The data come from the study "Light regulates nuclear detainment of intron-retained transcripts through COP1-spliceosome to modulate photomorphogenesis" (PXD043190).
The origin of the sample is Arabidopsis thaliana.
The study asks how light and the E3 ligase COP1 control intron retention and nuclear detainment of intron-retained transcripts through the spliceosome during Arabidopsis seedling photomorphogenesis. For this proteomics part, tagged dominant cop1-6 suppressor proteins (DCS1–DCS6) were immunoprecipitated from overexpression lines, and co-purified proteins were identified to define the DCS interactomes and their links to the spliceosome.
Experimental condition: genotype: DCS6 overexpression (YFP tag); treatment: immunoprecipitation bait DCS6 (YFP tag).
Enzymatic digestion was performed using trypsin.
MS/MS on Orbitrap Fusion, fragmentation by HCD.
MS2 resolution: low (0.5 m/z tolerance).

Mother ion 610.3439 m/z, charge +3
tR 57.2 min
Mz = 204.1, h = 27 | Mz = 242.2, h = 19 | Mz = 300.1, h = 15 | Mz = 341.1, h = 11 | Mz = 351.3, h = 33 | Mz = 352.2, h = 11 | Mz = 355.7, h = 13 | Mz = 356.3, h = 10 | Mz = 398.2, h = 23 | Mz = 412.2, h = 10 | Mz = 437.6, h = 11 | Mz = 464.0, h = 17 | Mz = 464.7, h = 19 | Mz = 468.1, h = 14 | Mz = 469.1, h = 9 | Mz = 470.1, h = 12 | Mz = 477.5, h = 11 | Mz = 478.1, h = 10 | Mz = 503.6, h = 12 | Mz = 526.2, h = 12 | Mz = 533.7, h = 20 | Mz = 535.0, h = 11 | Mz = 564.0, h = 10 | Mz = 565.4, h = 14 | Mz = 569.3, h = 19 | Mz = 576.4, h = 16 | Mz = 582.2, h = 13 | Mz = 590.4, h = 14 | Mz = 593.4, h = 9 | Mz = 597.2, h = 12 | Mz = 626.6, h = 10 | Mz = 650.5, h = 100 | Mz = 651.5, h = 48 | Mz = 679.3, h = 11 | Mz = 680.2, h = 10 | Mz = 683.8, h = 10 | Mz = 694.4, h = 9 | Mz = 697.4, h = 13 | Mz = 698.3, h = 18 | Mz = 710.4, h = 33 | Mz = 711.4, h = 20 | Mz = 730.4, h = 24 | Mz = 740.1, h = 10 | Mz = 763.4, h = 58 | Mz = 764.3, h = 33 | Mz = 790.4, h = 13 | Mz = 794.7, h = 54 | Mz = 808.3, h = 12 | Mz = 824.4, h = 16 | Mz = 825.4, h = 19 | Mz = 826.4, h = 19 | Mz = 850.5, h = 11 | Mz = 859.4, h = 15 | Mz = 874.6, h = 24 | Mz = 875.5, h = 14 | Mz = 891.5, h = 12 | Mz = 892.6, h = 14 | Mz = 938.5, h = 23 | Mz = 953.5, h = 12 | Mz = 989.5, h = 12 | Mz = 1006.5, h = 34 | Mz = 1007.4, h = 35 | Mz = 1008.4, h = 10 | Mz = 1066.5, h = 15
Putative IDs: {"IKKPNEIDQLGEIFGK": "50%", "IKKPNEIDQLGELFGK": "50%"}
Precursor neutral mass: 1828.010 Da
Labelled peaks under the best match: 204.1 is y2, 242.2 is b2, 351.3 is y3, 352.2 is y3 13C, 355.7 is b6^2, 412.2 is b7^2, 470.1 is b8^2, 503.6 is y9^2, 533.7 is b9^2, 590.4 is b10^2, 593.4 is y5, 650.5 is y6, 651.5 is y6 13C, 710.4 is b6, 711.4 is b6 13C, 730.4 is y13^2, 740.1 is b13^2, 763.4 is y7, 764.3 is y7 13C, 794.7 is y14^2, 891.5 is y8, 938.5 is b8, 1006.5 is y9, 1066.5 is b9